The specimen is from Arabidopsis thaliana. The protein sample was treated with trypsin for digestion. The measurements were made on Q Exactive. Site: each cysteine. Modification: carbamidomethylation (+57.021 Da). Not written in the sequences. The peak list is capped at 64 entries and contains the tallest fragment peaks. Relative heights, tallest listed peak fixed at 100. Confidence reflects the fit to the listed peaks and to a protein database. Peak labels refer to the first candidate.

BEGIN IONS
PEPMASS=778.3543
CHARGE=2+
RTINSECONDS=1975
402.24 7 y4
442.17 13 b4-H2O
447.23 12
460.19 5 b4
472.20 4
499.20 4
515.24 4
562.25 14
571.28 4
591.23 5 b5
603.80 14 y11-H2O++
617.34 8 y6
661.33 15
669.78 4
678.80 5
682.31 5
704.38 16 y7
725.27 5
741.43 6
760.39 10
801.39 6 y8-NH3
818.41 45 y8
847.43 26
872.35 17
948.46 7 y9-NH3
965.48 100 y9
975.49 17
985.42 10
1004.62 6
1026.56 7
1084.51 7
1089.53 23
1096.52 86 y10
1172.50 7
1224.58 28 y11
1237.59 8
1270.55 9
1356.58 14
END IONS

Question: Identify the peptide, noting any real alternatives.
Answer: EAMQMFNSSQIGGR (99%)